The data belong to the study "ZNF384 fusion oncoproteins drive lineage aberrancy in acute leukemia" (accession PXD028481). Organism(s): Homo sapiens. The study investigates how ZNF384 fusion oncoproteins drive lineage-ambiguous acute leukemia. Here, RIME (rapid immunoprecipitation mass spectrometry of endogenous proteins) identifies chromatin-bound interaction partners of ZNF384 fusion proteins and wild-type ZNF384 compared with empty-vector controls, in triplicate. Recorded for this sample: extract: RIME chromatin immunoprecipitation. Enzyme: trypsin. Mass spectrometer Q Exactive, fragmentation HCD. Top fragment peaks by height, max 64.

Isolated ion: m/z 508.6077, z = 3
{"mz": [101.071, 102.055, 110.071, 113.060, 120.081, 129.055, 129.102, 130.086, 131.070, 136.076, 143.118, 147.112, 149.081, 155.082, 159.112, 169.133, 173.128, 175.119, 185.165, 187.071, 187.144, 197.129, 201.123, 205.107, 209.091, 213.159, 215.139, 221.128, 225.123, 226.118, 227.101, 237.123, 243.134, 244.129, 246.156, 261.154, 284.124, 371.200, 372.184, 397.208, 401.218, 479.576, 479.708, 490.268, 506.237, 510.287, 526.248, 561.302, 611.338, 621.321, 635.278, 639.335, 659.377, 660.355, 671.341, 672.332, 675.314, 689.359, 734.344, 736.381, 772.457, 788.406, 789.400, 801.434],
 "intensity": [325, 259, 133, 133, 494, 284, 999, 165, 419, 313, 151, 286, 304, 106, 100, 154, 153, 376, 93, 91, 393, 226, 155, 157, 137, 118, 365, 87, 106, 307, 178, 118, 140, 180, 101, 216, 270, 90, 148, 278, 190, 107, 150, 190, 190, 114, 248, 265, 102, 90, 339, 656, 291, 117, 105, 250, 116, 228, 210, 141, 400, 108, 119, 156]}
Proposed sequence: LPGELEPVQATQNK
Probability correct: 0.99
Other candidates: none close
Modifications: none
Explained intensity: 41%
Cleavages seen: 9 of 13
Protein match: Eukaryotic translation initiation factor 3 subunit G (EIF3G, O75821)
Residues: 196-209
Taxon: Homo sapiens
Observed mass: 1522.801 Da
Matched peaks:
147.112 y1
261.154 y2
490.268 y4
561.302 y5
689.359 y6
397.208 b4
510.287 b5
639.335 b6
736.381 b7
129.102 y1-H2O
130.086 y1-NH3
244.129 y2-NH3
371.200 y3-H2O
372.184 y3-NH3
237.123 y4-NH3²⁺
671.341 y6-H2O
672.332 y6-NH3
621.321 b6-H2O
611.338 a6
284.124 internal-PGE
526.248 internal-PGELE
101.071 immonium Q
102.055 immonium E